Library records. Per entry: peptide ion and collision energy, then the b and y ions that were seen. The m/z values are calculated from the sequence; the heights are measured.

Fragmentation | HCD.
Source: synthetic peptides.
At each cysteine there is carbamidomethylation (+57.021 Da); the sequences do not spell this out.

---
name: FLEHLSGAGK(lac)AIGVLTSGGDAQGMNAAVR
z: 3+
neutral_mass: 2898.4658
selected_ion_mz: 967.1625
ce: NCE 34
mz: [175.119, 261.160, 274.187, 345.224, 416.262, 527.261, 530.305, 556.790, 592.309, 640.345, 648.851, 661.345, 677.362, 718.366, 727.377, 784.399, 802.396, 846.425, 855.436, 912.457, 917.462, 1027.531, 1032.489, 1089.511, 1112.573, 1130.571, 1146.532, 1183.611, 1233.564, 1296.695, 1334.612, 1353.716, 1447.696, 1452.785, 1603.786]
intensity: [62, 7, 11, 25, 13, 19, 21, 28, 43, 24, 7, 15, 20, 70, 14, 10, 5, 46, 31, 22, 52, 6, 43, 46, 63, 41, 98, 78, 100, 37, 100, 35, 43, 24, 22]
assignment: ["y1", "b2", "y2", "y3", "y4", "b4", "y5", "b10^2", "b11^2", "b5", "b12^2", "y6", "b13^2", "y7", "b6", "b7", "y17^2", "y8", "b8", "b9", "y9", "b21^2", "y10", "y11", "b10", "y24^2", "y12", "b11", "y13", "b12", "y14", "b13", "y15", "b14", "y17"]

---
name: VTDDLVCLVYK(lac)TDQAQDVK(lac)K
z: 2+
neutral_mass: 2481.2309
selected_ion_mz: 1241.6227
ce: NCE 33
mz: [147.113, 201.123, 316.150, 347.229, 431.177, 446.297, 544.261, 561.324, 643.330, 689.383, 760.420, 888.479, 1003.505, 1104.553, 1304.669, 1467.733, 1566.801, 1679.885]
intensity: [13, 16, 42, 51, 23, 16, 46, 25, 13, 12, 30, 21, 22, 63, 44, 100, 32, 17]
assignment: ["y1", "b2", "b3", "y2", "b4", "y3", "b5", "y4", "b6", "y5", "y6", "y7", "y8", "y9", "y10", "y11", "y12", "y13"]

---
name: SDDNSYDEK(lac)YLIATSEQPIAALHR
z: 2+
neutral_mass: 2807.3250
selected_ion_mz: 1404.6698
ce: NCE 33
mz: [175.119, 312.178, 425.262, 496.299, 567.336, 760.433, 777.473, 797.258, 905.532, 1121.606, 1222.654, 1293.691, 1406.775, 1519.859, 1682.922]
intensity: [25, 18, 7, 15, 17, 6, 49, 8, 21, 39, 41, 100, 39, 34, 29]
assignment: ["y1", "y2", "y3", "y4", "y5", "y14^2", "y7", "b7", "y8", "y10", "y11", "y12", "y13", "y14", "y15"]

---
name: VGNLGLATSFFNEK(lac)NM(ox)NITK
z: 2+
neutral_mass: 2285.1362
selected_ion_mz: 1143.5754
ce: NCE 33
mz: [147.113, 157.097, 248.160, 271.140, 441.246, 475.287, 622.323, 736.366, 737.356, 936.482, 1065.525, 1065.530, 1179.567, 1326.636, 1473.704, 1560.736, 1661.784, 1732.821]
intensity: [24, 15, 40, 100, 23, 19, 32, 57, 15, 13, 20, 20, 34, 31, 14, 32, 32, 19]
assignment: ["y1", "b2", "y2", "b3", "b5", "y4", "y5", "y6", "y11^2", "y7", "y8", "y18^2", "y9", "y10", "y11", "y12", "y13", "y14"]

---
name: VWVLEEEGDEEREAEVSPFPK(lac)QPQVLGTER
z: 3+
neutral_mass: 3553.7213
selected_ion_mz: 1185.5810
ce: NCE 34
mz: [175.119, 286.155, 385.223, 462.231, 575.315, 614.338, 627.350, 662.865, 674.383, 899.495, 1027.553, 1186.526, 1227.669, 1249.630, 1324.722, 1335.654, 1400.175, 1464.697, 1471.790, 1529.218, 1568.843, 1585.760, 1635.294, 1655.875, 1800.792, 1899.861]
intensity: [19, 88, 34, 19, 11, 11, 7, 46, 5, 100, 28, 6, 7, 6, 78, 13, 8, 9, 6, 11, 31, 7, 14, 16, 10, 9]
assignment: ["y1", "b2", "b3", "y4", "y5", "y10^2", "b5", "y11^2", "y6", "y8", "y9", "b10", "y10", "y21^2", "y11", "y23^2", "y24^2", "y25^2", "y12", "y26^2", "y13", "y27^2", "y28^2", "y14", "b15", "b16"]

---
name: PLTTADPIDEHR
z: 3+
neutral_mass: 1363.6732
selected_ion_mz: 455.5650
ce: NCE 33
mz: [156.593, 175.119, 211.144, 278.627, 312.178, 312.192, 383.696, 413.239, 441.220, 476.728, 484.277, 527.252, 556.247, 599.304, 696.356, 766.384, 881.411, 952.448, 1053.496, 1053.510, 1154.544]
intensity: [1, 50, 26, 1, 37, 7, 30, 6, 34, 1, 5, 1, 100, 43, 3, 63, 10, 9, 4, 4, 1]
assignment: ["y2^2", "y1", "b2", "y4^2", "y2", "b3", "y6^2", "b4", "y3", "y8^2", "b5", "y9^2", "y4", "b6", "b7", "y6", "y7", "y8", "y9", "b10", "y10"]

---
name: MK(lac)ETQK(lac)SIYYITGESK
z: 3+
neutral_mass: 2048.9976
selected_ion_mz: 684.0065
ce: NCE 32
mz: [147.113, 234.145, 317.674, 332.164, 345.660, 363.187, 420.209, 445.718, 461.206, 480.737, 489.234, 521.257, 537.279, 562.254, 634.341, 690.313, 708.839, 797.404, 890.429, 908.937, 960.467, 977.461, 1073.551, 1090.545, 1160.583, 1253.608, 1360.699, 1416.672]
intensity: [15, 28, 3, 32, 1, 1, 32, 41, 32, 24, 20, 75, 4, 18, 62, 27, 1, 72, 9, 1, 100, 12, 16, 2, 15, 2, 4, 1]
assignment: ["y1", "y2", "y6^2", "b2", "b5^2", "y3", "y4", "b6^2", "b3", "y8^2", "b7^2", "y5", "y9^2", "b4", "y6", "b5", "b10^2", "y7", "b6", "b14^2", "y8", "b7", "y9", "b8", "y10", "b9", "y11", "b10"]

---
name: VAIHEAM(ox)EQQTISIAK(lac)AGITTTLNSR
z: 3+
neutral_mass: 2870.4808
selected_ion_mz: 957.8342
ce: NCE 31
mz: [171.113, 175.119, 262.151, 284.197, 311.171, 376.194, 384.689, 421.256, 449.210, 489.278, 513.240, 550.298, 577.269, 590.326, 621.336, 627.793, 684.335, 691.373, 727.851, 768.371, 792.421, 819.911, 859.986, 905.505, 955.488, 962.527, 1025.472, 1033.564, 1040.541, 1091.065, 1153.531, 1161.602, 1192.112, 1233.680, 1254.578, 1294.653, 1304.717, 1367.662, 1386.714, 1417.801, 1454.694, 1504.833, 1567.778, 1638.816]
intensity: [7, 38, 12, 1, 1, 25, 2, 2, 2, 19, 11, 5, 18, 14, 6, 19, 6, 23, 5, 2, 49, 1, 4, 14, 3, 100, 26, 57, 4, 1, 9, 1, 1, 18, 6, 2, 24, 5, 1, 4, 2, 4, 2, 8]
assignment: ["b2", "y1", "y2", "b3", "b6^2", "y3", "b7^2", "b4", "b8^2", "y4", "b9^2", "b5", "b10^2", "y5", "b6", "b11^2", "b12^2", "y6", "b13^2", "b7", "y7", "b15^2", "y16^2", "y8", "b17^2", "y9", "b9", "y10", "b19^2", "b20^2", "b10", "y21^2", "b22^2", "y11", "b11", "y23^2", "y12", "b12", "y25^2", "y13", "b13", "y14", "b14", "b15"]

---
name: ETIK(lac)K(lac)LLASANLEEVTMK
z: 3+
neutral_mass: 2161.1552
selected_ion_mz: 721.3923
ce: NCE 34
mz: [147.113, 231.098, 278.153, 372.711, 379.201, 429.253, 478.269, 485.795, 544.298, 607.312, 736.355, 744.414, 849.439, 857.498, 963.482, 970.582, 1034.519, 1121.551, 1192.588]
intensity: [63, 13, 31, 26, 67, 18, 41, 17, 27, 58, 100, 87, 34, 70, 94, 17, 27, 52, 56]
assignment: ["y1", "b2", "y2", "b5^2", "y3", "b6^2", "y4", "b7^2", "b4", "y5", "y6", "b5", "y7", "b6", "y8", "b7", "y9", "y10", "y11"]

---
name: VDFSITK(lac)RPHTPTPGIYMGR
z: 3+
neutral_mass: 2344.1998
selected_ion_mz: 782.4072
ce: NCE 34
mz: [175.119, 215.103, 232.140, 362.171, 363.181, 397.205, 447.729, 449.203, 526.244, 546.779, 562.287, 627.336, 639.328, 677.859, 696.350, 741.885, 793.403, 841.943, 853.947, 892.467, 894.450, 949.009, 991.503, 992.525, 1019.552, 1057.541, 1066.059, 1092.551, 1123.573, 1229.609, 1253.664, 1326.662, 1354.711]
intensity: [17, 41, 3, 11, 5, 22, 2, 13, 8, 3, 2, 9, 3, 6, 9, 12, 67, 24, 4, 81, 11, 42, 92, 100, 8, 8, 35, 12, 37, 3, 7, 15, 5]
assignment: ["y1", "b2", "y2", "b3", "y3", "y7^2", "y8^2", "b4", "y4", "y10^2", "b5", "b10^2", "y5", "b11^2", "y6", "y13^2", "y7", "y14^2", "b15^2", "y15^2", "y8", "y16^2", "y9", "y17^2", "b8", "b18^2", "y18^2", "y10", "y19^2", "y11", "b10", "y12", "b11"]

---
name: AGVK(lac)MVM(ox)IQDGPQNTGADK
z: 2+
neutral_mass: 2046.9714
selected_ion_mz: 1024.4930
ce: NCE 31
mz: [147.113, 228.134, 262.140, 333.177, 390.198, 428.250, 444.215, 491.246, 559.291, 605.289, 622.299, 658.359, 733.348, 745.351, 805.395, 810.871, 829.897, 830.400, 887.422, 910.930, 918.479, 960.464, 1002.449, 1046.537, 1130.507, 1161.564, 1218.586, 1243.591, 1390.627, 1443.697, 1489.695, 1557.740, 1620.736, 1658.788, 1820.852]
intensity: [18, 19, 26, 11, 52, 74, 1, 56, 100, 31, 1, 57, 9, 6, 38, 4, 3, 33, 85, 24, 17, 65, 68, 14, 53, 9, 2, 38, 63, 3, 46, 10, 23, 2, 3]
assignment: ["y1", "b3", "y2", "y3", "y4", "b4", "y9^2", "y5", "b5", "y6", "y12^2", "b6", "y7", "y14^2", "b7", "y15^2", "b15^2", "y8", "y9", "y16^2", "b8", "y17^2", "y10", "b9", "y11", "b10", "b11", "y12", "y13", "b13", "y14", "b14", "y15", "b15", "y16"]